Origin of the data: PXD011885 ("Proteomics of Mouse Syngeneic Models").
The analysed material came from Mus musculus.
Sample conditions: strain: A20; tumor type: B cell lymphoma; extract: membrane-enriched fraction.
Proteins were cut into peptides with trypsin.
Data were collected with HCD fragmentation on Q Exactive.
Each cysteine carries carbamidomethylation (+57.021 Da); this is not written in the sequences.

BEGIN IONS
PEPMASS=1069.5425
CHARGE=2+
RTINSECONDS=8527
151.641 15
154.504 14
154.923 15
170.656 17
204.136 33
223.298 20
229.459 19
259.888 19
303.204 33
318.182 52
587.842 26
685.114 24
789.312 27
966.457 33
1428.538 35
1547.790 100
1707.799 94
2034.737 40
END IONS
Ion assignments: y2 +GK = 204.136, y3 +V = 303.204, y13 = 1547.790, y14 +C = 1707.799, b3 +FGI = 318.182
Putative peptide: FGIICMEDLIHEIYTVGK, 90%
Modifications: only the fixed ones
Formula: C97H152N22O28S2
Calculated mass: 2137.0588 Da
Precursor error: +5.5 ppm
Matched intensity: 51%
Bonds covered: 5 of 17
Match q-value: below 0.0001
Protein's organism: Mus musculus
Stretches of unproven order: F1-I3, M6-T15, G17-K18